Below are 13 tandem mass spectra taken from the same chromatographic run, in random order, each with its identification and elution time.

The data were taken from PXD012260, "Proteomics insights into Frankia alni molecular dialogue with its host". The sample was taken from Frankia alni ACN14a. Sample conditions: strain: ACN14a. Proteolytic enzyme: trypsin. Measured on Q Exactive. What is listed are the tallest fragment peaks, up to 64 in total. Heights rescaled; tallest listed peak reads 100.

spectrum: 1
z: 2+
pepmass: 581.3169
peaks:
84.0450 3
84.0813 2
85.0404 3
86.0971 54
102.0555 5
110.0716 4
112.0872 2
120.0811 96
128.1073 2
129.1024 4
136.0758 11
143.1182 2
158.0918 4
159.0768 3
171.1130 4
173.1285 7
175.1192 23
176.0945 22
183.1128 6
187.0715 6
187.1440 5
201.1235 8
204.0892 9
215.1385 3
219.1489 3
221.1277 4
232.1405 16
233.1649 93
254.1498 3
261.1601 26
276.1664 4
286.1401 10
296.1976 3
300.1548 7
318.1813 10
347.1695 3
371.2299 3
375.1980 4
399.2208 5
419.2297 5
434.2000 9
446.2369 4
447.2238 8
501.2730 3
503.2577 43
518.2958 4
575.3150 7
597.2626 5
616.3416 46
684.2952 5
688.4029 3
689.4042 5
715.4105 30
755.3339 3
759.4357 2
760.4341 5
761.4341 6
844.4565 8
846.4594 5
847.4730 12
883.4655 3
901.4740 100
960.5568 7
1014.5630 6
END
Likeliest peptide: FLGEVLGAAER (high, 99%)
Marked peaks: 901.47 [y9], 120.08 [imm. F], 233.16 [a2], 86.10 [imm. L/I], 616.34 [y6], 503.26 [y5], 715.41 [y7], 261.16 [b2], 175.12 [y1], 286.14 [int GEV], 318.18 [b3], 844.46 [y8], 447.22 [b4], 300.15 [int LGE], 187.07 [int GE], 1014.56 [y10], 419.23 [a4], 102.06 [imm. E], 446.24 [y4], 171.11 [int LG], 375.20 [y3], 158.09 [y1-17], 159.08 [int GE-28], 84.05 [imm. E-18], 883.47 [y9-18], 112.09 [imm. R-17], 143.12 [int LG-28]
Further peaks fit a co-eluting peptide: VTLSALGIETR [z=2] - 201.12 [b2], 276.17 [y2], 518.30 [y4], 575.32 [y5], 688.40 [y6], 759.44 [y7]
Elution time: 48.2 minutes

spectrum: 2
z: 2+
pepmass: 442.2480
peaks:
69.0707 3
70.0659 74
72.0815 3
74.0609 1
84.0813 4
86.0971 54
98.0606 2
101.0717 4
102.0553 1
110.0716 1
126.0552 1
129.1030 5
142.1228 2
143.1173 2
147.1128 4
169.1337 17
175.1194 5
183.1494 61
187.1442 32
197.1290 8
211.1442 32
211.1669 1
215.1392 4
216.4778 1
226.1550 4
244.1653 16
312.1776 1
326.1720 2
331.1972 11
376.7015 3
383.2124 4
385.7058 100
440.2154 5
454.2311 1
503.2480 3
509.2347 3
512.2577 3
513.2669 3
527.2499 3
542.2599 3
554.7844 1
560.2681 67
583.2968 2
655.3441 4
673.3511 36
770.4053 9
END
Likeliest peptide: IPLGGDSPK (high, 99%)
Marked peaks: 385.71 [y8^2+], 70.07 [imm. P], 560.27 [y6], 183.15 [a2], 86.10 [imm. L/I], 673.35 [y7], 211.14 [b2], 244.17 [y2], 331.20 [y3], 770.41 [y8], 129.10 [y1-18], 440.22 [int PLGGD], 226.16 [y2-18], 655.34 [y7-18], 84.08 [imm. K-17], 147.11 [y1], 527.25 [int PLGGDS], 376.70 [y8-18^2+], 542.26 [y6-18], 503.25 [y5]
Elution time: 23.0 minutes

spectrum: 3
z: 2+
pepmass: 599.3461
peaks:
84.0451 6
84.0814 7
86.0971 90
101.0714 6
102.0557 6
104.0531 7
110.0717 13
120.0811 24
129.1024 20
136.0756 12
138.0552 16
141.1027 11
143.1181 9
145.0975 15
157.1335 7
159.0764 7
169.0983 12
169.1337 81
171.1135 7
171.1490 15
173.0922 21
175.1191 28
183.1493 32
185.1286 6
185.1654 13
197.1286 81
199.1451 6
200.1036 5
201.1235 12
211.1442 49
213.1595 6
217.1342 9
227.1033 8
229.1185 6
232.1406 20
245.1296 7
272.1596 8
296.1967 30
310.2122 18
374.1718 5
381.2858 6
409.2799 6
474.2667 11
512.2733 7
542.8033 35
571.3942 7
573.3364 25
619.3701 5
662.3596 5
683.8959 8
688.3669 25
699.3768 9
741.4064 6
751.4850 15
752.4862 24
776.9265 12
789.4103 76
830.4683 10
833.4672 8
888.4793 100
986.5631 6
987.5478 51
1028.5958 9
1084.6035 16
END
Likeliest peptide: IPVVTDVLEGR (high, 99%)
Marked peaks: 888.48 [y8], 86.10 [imm. L/I], 169.13 [int PV-28], 197.13 [int PV], 789.41 [y7], 987.55 [y9], 211.14 [b2], 542.80 [y10^2+], 183.15 [a2], 296.20 [int PVV], 175.12 [y1], 573.34 [y5], 688.37 [y6], 232.14 [y2], 310.21 [b3], 1084.60 [y10], 171.15 [int VV-28], 185.17 [int VL-28], 201.12 [int VT], 474.27 [y4], 512.27 [int PVVTD], 213.16 [int VL], 199.15 [int VV], 102.06 [imm. E], 381.29 [a4], 409.28 [b4], 84.05 [imm. E-18]
Elution time: 53.5 minutes

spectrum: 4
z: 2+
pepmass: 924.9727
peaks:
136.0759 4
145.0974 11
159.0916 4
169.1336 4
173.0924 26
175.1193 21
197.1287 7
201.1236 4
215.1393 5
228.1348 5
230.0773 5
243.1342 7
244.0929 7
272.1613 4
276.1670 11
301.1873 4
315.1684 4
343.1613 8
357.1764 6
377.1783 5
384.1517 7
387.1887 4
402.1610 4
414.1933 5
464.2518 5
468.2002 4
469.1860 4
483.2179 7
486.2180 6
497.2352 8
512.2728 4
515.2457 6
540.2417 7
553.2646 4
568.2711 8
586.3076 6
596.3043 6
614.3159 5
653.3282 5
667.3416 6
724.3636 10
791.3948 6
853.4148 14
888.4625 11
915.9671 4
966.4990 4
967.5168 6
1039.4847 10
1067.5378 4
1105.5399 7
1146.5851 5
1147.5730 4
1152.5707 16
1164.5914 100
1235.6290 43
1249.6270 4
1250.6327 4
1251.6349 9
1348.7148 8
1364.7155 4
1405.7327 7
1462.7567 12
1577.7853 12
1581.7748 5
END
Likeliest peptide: TAVDGGLAPTLEALYSDR (high, 99%)
Marked peaks: 1164.59 [y10], 1235.63 [y11], 173.09 [b2], 175.12 [y1], 853.41 [y7], 1577.79 [y15], 1462.76 [y14], 145.10 [a2], 724.36 [y6], 343.16 [int AVDG], 1348.71 [y12], 197.13 [int TL-18], 1405.73 [y13], 540.24 [y4], 483.22 [b6-18], 243.13 [int LE], 667.34 [b8-18], 596.30 [b7-18], 230.08 [int DGG], 653.33 [y5], 1146.59 [y10-18], 377.18 [y3], 215.14 [int TL], 228.13 [int GGL], 614.32 [b7], 1067.54 [y9], 136.08 [imm. Y], 915.97 [precursor-18^2+], 512.27 [int PTLEA], 1147.57 [y10-17], 272.16 [b3], 387.19 [b4], 966.50 [y8]
Elution time: 56.4 minutes

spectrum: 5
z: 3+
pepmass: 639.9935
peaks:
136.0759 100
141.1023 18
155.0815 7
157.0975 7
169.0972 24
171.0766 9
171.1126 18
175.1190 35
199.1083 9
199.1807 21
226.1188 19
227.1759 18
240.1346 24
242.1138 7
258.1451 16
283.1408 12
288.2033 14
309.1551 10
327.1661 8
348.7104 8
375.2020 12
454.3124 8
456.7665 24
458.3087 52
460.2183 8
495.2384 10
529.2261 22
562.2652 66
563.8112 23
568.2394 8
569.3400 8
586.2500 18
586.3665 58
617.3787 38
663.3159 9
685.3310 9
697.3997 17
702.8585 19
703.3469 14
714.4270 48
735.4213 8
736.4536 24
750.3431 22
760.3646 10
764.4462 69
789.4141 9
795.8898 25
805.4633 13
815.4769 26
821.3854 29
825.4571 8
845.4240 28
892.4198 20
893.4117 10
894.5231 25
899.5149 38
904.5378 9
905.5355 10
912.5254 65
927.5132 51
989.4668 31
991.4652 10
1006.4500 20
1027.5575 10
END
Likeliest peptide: VGTYGPQSTDPTQQGLLR (high, 99%)
Marked peaks: 136.08 [imm. Y], 912.53 [y8], 586.37 [y5], 458.31 [y4], 714.43 [y6], 175.12 [y1], 815.48 [y7], 894.52 [y8-18], 240.13 [b3-18], 456.77 [y8^2+], 529.23 [int PQSTD], 199.18 [int LL-28], 1006.45 [b10], 226.12 [int PQ], 227.18 [int LL], 171.11 [int GL], 697.40 [y6-17], 258.15 [b3], 703.35 [b7], 288.20 [y2], 283.14 [int GPQ], 309.16 [int PTQ-18], 1027.56 [y9], 685.33 [b7-18], 199.11 [int PT], 569.34 [y5-17], 327.17 [int PTQ], 460.22 [b5-18], 157.10 [b2], 155.08 [int GP]
Further peaks fit a co-eluting peptide: RVVVYFYPAASTPGC[Carbamidomethyl]TK [z=3] - 454.31 [b4], 562.27 [y5], 617.38 [b5], 663.32 [y6], 750.34 [y7], 764.45 [b6], 821.39 [y8], 892.42 [y9], 927.51 [b7], 989.47 [y10]
Elution time: 40.6 minutes

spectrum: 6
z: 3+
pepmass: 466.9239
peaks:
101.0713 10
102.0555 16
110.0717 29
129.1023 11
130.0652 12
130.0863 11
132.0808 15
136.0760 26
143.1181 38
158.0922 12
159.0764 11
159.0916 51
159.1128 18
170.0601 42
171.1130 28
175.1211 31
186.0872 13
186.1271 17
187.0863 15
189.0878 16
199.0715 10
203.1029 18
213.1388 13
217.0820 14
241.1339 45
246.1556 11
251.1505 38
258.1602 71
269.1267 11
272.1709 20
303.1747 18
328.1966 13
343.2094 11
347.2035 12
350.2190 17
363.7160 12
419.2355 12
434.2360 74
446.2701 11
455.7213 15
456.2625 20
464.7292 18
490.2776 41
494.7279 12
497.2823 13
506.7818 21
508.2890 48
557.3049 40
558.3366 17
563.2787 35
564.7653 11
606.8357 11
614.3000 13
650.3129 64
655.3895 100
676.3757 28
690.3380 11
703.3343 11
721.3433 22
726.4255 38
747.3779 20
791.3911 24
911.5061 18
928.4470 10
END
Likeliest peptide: WVTTGQAPSKAPR (fairly high, 90%)
Marked peaks: 655.39 [y6], 258.16 [a2], 159.09 [imm. W], 557.30 [y11^2+], 726.43 [y7], 175.12 [y1], 506.78 [y10^2+], 272.17 [y2], 456.26 [y9^2+], 911.51 [y9], 558.34 [y5], 328.20 [y6^2+], 158.09 [y1-17], 363.72 [y7^2+], 419.24 [y8-17^2+], 606.84 [y12^2+], 343.21 [y3], 101.07 [imm. Q], 928.45 [b9]
Further peaks fit a co-eluting peptide: LHVSAPAASESTAR [z=3] - 246.16 [y2], 251.15 [b2], 347.20 [y3], 350.22 [b3], 434.24 [y4], 508.29 [b5], 563.28 [y5], 650.31 [y6], 676.38 [b7], 721.34 [y7]
Elution time: 20.0 minutes

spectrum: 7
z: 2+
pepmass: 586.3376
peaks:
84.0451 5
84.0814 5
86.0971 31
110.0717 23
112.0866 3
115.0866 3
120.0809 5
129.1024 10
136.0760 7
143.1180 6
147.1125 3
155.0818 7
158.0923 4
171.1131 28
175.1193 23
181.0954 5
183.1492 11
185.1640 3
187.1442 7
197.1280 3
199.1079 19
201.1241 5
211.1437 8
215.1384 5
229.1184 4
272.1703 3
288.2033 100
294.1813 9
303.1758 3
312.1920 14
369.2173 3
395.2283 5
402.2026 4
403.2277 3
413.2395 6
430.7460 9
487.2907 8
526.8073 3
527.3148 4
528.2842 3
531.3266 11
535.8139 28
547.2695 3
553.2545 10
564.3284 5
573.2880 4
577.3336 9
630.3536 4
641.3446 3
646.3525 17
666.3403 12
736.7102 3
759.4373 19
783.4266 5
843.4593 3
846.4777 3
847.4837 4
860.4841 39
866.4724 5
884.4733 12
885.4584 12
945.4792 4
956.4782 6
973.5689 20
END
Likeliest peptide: TPLTLDKDLR (high, 99%)
Marked peaks: 288.20 [y2], 860.48 [y7], 86.10 [imm. L/I], 171.11 [a2], 535.81 [y9^2+], 175.12 [y1], 973.57 [y8], 759.44 [y6], 199.11 [b2], 646.35 [y5], 312.19 [b3], 884.47 [b8], 531.33 [y4], 183.15 [int PL-28], 294.18 [b3-18], 577.33 [precursor-18^2+], 430.75 [y7^2+], 487.29 [y8^2+], 211.14 [int PL], 187.14 [int LT-28], 413.24 [b4], 395.23 [b4-18], 201.12 [int LD-28], 215.14 [int LT], 181.10 [b2-18], 84.08 [imm. K-17], 158.09 [y1-17], 229.12 [int LD], 526.81 [y9-18^2+], 403.23 [y3], 641.34 [b6], 843.46 [y7-17], 197.13 [int LT-18], 112.09 [imm. R-17]
Elution time: 31.9 minutes

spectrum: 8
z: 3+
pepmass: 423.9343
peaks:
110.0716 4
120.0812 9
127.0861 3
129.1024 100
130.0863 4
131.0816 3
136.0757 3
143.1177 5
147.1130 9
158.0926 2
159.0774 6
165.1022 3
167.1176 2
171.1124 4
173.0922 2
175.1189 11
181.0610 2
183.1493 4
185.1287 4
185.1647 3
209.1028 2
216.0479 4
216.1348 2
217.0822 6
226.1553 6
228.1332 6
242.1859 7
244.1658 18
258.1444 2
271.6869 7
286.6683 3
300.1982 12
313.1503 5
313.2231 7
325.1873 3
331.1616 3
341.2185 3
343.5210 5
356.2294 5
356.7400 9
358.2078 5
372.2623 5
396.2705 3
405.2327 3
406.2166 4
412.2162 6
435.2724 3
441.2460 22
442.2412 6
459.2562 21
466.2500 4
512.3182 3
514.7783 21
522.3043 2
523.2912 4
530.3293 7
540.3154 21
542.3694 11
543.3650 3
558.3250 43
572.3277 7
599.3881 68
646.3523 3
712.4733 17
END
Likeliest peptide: KSAATVLGGLKPK (high, 99%)
Marked peaks: 129.10 [y1-18], 599.39 [y6], 558.33 [b6], 441.25 [b5-18], 540.32 [b6-18], 459.26 [b5], 244.17 [y2], 712.47 [y7], 300.20 [y6^2+], 542.37 [y5], 356.74 [y7^2+], 147.11 [y1], 530.33 [a6], 242.19 [int LK], 271.69 [y5^2+], 226.16 [y2-18], 228.13 [int LGG], 159.08 [int SA], 372.26 [y3], 356.23 [int GGLK], 143.12 [int LG-28], 358.21 [b4], 130.09 [y1-17], 171.11 [int LG], 131.08 [int SA-28], 341.22 [int LGGL], 331.16 [int SAAT], 173.09 [int AT], 216.13 [b2]
Elution time: 22.9 minutes

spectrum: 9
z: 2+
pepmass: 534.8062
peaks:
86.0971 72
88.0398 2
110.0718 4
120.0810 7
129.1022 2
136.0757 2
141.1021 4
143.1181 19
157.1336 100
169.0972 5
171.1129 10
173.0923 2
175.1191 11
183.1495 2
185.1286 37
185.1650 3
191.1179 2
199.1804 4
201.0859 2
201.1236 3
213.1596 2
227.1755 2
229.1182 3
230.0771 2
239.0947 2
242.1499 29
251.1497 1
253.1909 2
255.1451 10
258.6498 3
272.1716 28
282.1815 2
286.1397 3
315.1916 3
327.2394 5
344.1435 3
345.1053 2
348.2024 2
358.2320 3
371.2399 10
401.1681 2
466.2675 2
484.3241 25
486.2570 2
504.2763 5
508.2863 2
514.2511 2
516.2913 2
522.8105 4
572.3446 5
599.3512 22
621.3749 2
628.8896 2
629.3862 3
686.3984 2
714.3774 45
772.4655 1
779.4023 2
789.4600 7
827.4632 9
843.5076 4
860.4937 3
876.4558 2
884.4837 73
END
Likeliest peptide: ALGLDDLVPR (high, 99%)
Marked peaks: 157.13 [a2], 884.48 [y8], 86.10 [imm. L/I], 714.38 [y6], 185.13 [b2], 242.15 [b3], 272.17 [y2], 484.32 [y4], 599.35 [y5], 143.12 [int LG-28], 175.12 [y1], 371.24 [y3], 171.11 [int LG], 255.15 [y2-17], 827.46 [y7], 344.14 [int LDD], 229.12 [int LD], 201.12 [int LD-28], 286.14 [int GLD], 185.17 [int LV-28], 401.17 [int GLDD], 88.04 [imm. D], 213.16 [int LV]
Elution time: 54.1 minutes

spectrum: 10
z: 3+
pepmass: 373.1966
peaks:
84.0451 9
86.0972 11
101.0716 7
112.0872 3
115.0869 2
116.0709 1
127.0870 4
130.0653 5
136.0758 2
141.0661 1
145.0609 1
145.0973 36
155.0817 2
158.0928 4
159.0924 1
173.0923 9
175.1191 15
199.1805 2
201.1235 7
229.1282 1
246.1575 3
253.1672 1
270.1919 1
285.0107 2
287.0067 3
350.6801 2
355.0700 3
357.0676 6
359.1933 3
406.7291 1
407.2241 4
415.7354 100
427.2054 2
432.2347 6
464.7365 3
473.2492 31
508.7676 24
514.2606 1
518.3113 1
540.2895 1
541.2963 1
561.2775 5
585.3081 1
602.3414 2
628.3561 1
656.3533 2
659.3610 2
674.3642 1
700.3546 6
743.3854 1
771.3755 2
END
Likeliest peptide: TADIREWAR (high, 99%)
Marked peaks: 415.74 [y6^2+], 145.10 [a2], 473.25 [y7^2+], 508.77 [y8^2+], 175.12 [y1], 86.10 [imm. L/I], 84.05 [imm. E-18], 173.09 [b2], 432.23 [y3], 700.35 [y5-17], 561.28 [y4], 158.09 [y1-17], 407.22 [y6-17^2+], 464.74 [y7-17^2+], 359.19 [y5^2+], 246.16 [y2], 112.09 [imm. R-17], 155.08 [b2-18], 350.68 [y5-17^2+], 229.13 [y2-17], 406.73 [y6-18^2+], 159.09 [imm. W], 514.26 [int DIRE], 270.19 [int IR]
Elution time: 28.9 minutes

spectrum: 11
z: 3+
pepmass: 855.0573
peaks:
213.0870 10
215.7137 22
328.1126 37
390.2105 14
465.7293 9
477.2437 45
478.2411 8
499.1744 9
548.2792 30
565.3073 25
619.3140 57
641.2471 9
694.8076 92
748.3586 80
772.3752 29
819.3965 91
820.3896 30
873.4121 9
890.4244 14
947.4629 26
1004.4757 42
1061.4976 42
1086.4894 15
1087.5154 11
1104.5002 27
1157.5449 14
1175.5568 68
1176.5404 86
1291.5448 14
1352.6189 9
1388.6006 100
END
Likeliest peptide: KVGEESAATGSSAPDDGGGAAEAASGGTR (high, 99%)
Marked peaks: 1388.60 [y16], 694.81 [y16^2+], 819.40 [y9], 1176.54 [y14], 748.36 [y8], 1175.56 [b13], 619.31 [y7], 477.24 [y5], 1061.50 [y13], 1004.48 [y12], 328.11 [int PDD], 548.28 [y6], 772.38 [b8], 1104.50 [b12], 947.46 [y11], 1086.49 [b12-18], 890.42 [y10], 1291.54 [y15], 390.21 [y4], 1157.54 [b13-18], 213.09 [int PD], 465.73 [b10^2+], 873.41 [y10-17]
Elution time: 19.4 minutes

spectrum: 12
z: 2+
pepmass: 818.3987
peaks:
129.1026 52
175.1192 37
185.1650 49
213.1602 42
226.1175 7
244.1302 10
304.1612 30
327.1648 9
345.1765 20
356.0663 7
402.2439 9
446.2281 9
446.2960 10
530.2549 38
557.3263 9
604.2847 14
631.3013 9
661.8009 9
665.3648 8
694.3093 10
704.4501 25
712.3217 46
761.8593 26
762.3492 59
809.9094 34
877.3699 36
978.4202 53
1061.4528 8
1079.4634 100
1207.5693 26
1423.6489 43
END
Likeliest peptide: IVTDKTTDMTPEER (high, 99%)
Marked peaks: 1079.46 [y9], 762.35 [y6], 978.42 [y8], 185.17 [a2], 712.32 [y12^2+], 1423.65 [y12], 213.16 [b2], 530.25 [y4], 175.12 [y1], 877.37 [y7], 304.16 [y2], 1207.57 [y10], 761.86 [y13^2+], 345.18 [int TDK], 604.28 [y10^2+], 244.13 [int DK], 327.16 [int TDK-18], 661.80 [y11^2+], 631.30 [y5], 557.33 [b5], 446.23 [int TDKT], 1061.45 [y9-18]
Elution time: 21.9 minutes

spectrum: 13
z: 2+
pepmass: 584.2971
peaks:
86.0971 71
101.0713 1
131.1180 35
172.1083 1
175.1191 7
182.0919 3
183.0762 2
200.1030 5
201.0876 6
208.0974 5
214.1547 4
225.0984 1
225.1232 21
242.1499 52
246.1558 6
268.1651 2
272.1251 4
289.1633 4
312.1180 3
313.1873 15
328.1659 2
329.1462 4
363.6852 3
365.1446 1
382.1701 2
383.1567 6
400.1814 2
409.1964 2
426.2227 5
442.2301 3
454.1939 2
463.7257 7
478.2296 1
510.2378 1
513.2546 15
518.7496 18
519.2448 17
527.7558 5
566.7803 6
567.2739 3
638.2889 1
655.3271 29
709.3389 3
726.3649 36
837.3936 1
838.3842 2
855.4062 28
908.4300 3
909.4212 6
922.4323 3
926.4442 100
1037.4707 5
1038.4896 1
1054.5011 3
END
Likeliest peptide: IQAEAAASHNR (high, 99%)
Marked peaks: 926.44 [y9], 86.10 [imm. L/I], 242.15 [b2], 726.36 [y7], 655.33 [y6], 855.41 [y8], 225.12 [b2-17], 518.75 [y10-18^2+], 519.24 [y10-17^2+], 513.25 [y4], 313.19 [b3], 463.73 [y9^2+], 175.12 [y1], 909.42 [y9-17], 201.09 [int AE], 200.10 [int QA], 527.76 [y10^2+], 426.22 [y3], 1037.47 [y10-17], 289.16 [y2], 329.15 [int QAE], 272.13 [int AEA], 214.15 [a2], 567.27 [b6-17], 363.69 [y7^2+], 908.43 [y9-18], 1054.50 [y10], 442.23 [b4], 709.34 [y7-17], 183.08 [int AE-18], 838.38 [y8-17], 328.17 [y6^2+], 400.18 [int QAEA], 409.20 [y3-17], 172.11 [int QA-28], 837.39 [y8-18], 101.07 [imm. Q], 225.10 [int SH]
Elution time: 8.0 minutes